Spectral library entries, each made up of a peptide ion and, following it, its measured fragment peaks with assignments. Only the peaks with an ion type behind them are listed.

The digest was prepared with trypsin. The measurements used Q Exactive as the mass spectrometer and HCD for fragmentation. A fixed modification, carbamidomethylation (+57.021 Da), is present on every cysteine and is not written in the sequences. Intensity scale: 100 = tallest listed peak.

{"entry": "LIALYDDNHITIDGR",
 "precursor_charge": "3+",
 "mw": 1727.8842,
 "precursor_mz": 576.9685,
 "mz": [136.0752, 157.1330, 175.1186, 185.1281, 199.1796, 227.1743, 232.1395, 298.2109, 347.1656, 406.2236, 460.2491, 520.7596, 561.2975, 650.7997, 651.2894, 651.7917, 659.8013, 674.3765, 707.3375, 716.3459, 742.8558, 743.3508, 751.8615, 808.4091, 811.4419, 925.4791, 1040.5084, 1155.5369],
 "relInt": [17, 22, 6, 12, 100, 46, 60, 20, 13, 3, 7, 6, 38, 3, 8, 8, 62, 21, 3, 29, 7, 16, 94, 5, 12, 7, 7, 10],
 "ann": ["immonium Y", "IA-CO internal", "y1", "IA internal", "a2", "b2", "y2", "b3", "y3", "y7++", "y4", "y9++", "y5", "y11-H2O++", "y11-NH3++", "y11-NH3++ isotope", "y11++", "y6", "y12-H2O++", "y12++", "y13-H2O++", "y13-NH3++", "y13++", "y14++", "y7", "y8", "y9", "y10"]}
ID confidence: near certain

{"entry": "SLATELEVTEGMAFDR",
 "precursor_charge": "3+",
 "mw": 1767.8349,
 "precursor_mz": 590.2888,
 "mz": [157.1325, 173.0909, 173.1278, 175.1184, 183.1118, 185.1280, 187.0706, 201.1229, 203.1020, 215.1373, 229.1169, 231.0969, 243.1331, 272.1598, 290.1447, 302.1321, 415.2168, 437.2127, 484.2371, 502.2509, 508.2495, 615.3368, 639.2877, 696.3103, 726.3640, 744.3738, 843.4403, 926.3972, 1025.4691, 1154.5190],
 "relInt": [5, 4, 75, 30, 6, 3, 5, 61, 4, 5, 7, 13, 5, 6, 6, 4, 5, 31, 12, 4, 60, 12, 23, 100, 14, 15, 4, 37, 12, 4],
 "ann": ["LA-CO internal", "AT internal", "a2", "y1", "b2-H2O", "LA internal", "EG internal", "b2", "TE-CO internal", "EL-CO internal", "EV internal", "TE internal", "EL internal", "b3", "y2", "ATE internal", "LATE internal", "y3", "b5-H2O", "b5", "y4", "b6", "y5", "y6", "b7-H2O", "b7", "b8", "y8", "y9", "y10"]}
ID confidence: very likely

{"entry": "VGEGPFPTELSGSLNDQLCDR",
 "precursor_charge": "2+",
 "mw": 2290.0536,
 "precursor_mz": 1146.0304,
 "mz": [175.1181, 290.1443, 302.1482, 343.1602, 450.1744, 559.2846, 563.2581, 569.2687, 587.2795, 691.3157, 767.3701, 785.3798, 806.3434, 843.8862, 852.8917, 896.4116, 914.4208, 920.3842, 974.9521, 994.4610, 1003.4633, 1009.4989, 1027.5059, 1033.4673, 1067.9818, 1096.5046, 1114.5349, 1120.5005, 1137.0219, 1177.5208, 1264.5525, 1377.6368, 1506.6755, 1600.7305, 1607.7296, 1686.7615, 1687.7582, 1704.7780, 1851.8425],
 "relInt": [14, 6, 4, 4, 15, 22, 10, 19, 31, 20, 6, 7, 10, 5, 30, 5, 9, 17, 19, 5, 34, 6, 13, 10, 6, 11, 6, 9, 21, 30, 53, 29, 16, 4, 10, 6, 8, 100, 5],
 "ann": ["y1", "y2", "GPF internal", "b4", "y3", "a6", "y4", "b6-H2O", "b6", "y5", "b8-H2O", "b8", "y6", "y15-H2O++", "y15++", "b9-H2O", "b9", "y7", "y17++", "y18-H2O++", "y18++", "b10-H2O", "b10", "y8", "y19++", "y20++", "b11", "y9", "parent-H2O++", "y10", "y11", "y12", "y13", "b16", "y14", "y15-H2O", "y15-NH3", "y15", "y16"]}
ID confidence: near certain